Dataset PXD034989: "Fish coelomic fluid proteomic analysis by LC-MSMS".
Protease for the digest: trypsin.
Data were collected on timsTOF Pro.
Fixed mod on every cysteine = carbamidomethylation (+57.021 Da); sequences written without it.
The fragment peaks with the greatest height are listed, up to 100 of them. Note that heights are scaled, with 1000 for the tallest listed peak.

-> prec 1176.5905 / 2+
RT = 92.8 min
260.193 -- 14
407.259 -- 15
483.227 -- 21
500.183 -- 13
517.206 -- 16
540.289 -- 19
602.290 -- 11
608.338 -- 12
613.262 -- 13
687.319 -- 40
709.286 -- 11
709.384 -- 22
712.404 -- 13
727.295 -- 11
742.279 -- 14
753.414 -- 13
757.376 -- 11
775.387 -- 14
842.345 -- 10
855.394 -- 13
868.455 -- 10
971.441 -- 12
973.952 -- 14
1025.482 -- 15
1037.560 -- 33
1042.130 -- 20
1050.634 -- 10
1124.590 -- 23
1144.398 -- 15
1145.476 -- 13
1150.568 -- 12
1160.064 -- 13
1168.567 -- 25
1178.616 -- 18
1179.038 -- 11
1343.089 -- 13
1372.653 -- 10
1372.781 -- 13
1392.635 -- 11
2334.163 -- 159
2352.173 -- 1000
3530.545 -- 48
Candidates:
* QCIDLGGNLASVSSQLTNSFLK - 0.90
PTMs: only the fixed ones; Calculated monoisotopic mass: 2351.1791 Da; Error: -5.4 ppm; Share of listed intensity explained: 64%; Cleavages seen: 6 of 21; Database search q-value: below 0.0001; Protein match: Ladderlectin-like (LOC113109951, A0A6P6Q8A0); Neutral mass: 2351.166 Da; Order not fixed by the main ion series: Q1-D4, L5-V12, S14-L16, N18-F20, L21-K22
Peak assignments: precursor+ 2352.173; y9+ 1037.560; y10+ 1124.590; y6+ 709.384; b4+ 517.206; y2+ 260.193; b4-NH3+ 500.183; b5-NH3+ 613.262; y5+ 608.338